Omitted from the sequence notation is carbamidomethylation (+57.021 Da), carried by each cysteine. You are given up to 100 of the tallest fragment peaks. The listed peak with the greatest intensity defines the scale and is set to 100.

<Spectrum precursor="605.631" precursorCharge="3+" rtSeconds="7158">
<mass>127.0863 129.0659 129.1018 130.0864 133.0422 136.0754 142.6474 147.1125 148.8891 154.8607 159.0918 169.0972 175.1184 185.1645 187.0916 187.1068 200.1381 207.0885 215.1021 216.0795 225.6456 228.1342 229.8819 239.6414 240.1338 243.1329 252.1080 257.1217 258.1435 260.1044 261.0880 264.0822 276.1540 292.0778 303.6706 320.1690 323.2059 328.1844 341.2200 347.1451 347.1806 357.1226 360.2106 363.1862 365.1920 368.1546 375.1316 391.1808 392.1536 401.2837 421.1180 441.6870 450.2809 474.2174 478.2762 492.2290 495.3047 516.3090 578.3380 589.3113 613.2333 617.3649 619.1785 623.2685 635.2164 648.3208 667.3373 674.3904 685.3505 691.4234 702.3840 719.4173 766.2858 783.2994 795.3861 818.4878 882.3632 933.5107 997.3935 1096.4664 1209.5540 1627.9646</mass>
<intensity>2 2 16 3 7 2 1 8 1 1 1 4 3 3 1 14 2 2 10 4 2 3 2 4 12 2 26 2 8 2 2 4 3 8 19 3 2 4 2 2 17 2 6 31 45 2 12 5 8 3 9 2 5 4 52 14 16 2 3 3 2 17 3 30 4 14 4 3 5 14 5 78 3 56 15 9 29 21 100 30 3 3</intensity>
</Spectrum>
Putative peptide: HNILQIVDVCMESEK
Certainty: very high
PTMs: only the fixed ones; Calculated monoisotopic mass: 1813.8703 Da; Share of listed intensity explained: 82%; Bonds covered: 13 of 14; Protein: Probable ATP-dependent RNA helicase DDX17 (DDX17, Q92841); Residues: 388-402; Order not fixed by the main ion series: H1-N2
Peak labels: y8 at 997.3935, b6 at 719.4173, y6 at 783.2994, b4 at 478.2762, b3 at 365.1920, y3 at 363.1862, y9 at 1096.4664, y5 at 623.2685, y7 at 882.3632, b2 at 252.1080, b8 at 933.5107, b5 2+ at 303.6706, b3-H2O at 347.1806, y1-H2O at 129.1018, y4 at 492.2290, int VD-CO at 187.1068, a6 at 691.4234, int DVC at 375.1316, int VD at 215.1021, int CME at 421.1180, b7 at 818.4878, y2-H2O at 258.1435, y1 at 147.1125, y6 2+ at 392.1536, int CM at 292.0778, imm. C(cam) at 133.0422, b6 2+ at 360.2106, b6-NH3 at 702.3840, a4 at 450.2809, int IVD at 328.1844, y4-H2O at 474.2174, b4 2+ at 239.6414, int CM-CO at 264.0822, int NI at 228.1342, b5-NH3 at 589.3113, y1-NH3 at 130.0864, y10 at 1209.5540, y2 at 276.1540, int ME at 261.0880, int NIL at 341.2200, y7 2+ at 441.6870, int VC at 260.1044, int NI-CO at 200.1381

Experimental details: This sample is of Homo sapiens origin. Sample details: strain: K562; treatment: none (nuclear proteome); extract: nuclear extract, FASP digest; method: label-free, SAX fractionation; fraction: SAX pH 4. Fragmentation: HCD.